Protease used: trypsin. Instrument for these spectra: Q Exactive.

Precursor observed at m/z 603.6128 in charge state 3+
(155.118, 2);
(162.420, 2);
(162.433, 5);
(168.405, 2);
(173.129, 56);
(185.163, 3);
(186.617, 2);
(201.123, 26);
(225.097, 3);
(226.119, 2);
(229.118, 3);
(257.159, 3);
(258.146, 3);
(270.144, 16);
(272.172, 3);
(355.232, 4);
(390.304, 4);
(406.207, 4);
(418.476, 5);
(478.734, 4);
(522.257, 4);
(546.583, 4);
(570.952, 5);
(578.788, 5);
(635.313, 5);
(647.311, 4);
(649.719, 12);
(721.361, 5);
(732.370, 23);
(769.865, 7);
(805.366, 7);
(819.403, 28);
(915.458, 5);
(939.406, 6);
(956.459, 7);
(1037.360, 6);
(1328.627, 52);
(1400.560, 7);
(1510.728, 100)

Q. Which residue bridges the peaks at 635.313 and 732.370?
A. They sit 97.057 apart, and that matches proline (P) (residue mass 97.053).

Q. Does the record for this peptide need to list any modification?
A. Yes. What should be reported: phosphorylation on S3.

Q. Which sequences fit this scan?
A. {"SLS[Phospho]LGDLSHSPQTMQK": 0.90, "S[Phospho]LSLGDLSHSPQTMQK": 0.05}

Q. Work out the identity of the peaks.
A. 173.129 a2; 201.123 b2; 225.097 int SH; 226.119 int PQ; 229.118 int DL; 257.159 y2-H2O; 258.146 y2-NH3; 270.144 b3-H3PO4; 406.207 y3; 478.734 y8^2; 570.952 precursor-H3PO4^3; 578.788 y10^2; 635.313 y5; 721.361 y13^2; 732.370 y6; 819.403 y7; 956.459 y8; 1328.627 y12; 1510.728 y14-H3PO4

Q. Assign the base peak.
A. Identity of m/z 1510.728: y14-H3PO4 - the last 14 residues (SLGDLSHSPQTMQK), charge 1+ after loss of phosphoric acid.

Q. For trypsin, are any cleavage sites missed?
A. No.

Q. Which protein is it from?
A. Coiled-coil domain-containing protein 177-like (LOC113117024, A0A6P6R6Q8, Carassius auratus), residues 429 to 444; the same sequence is also encoded elsewhere (other genes: 1).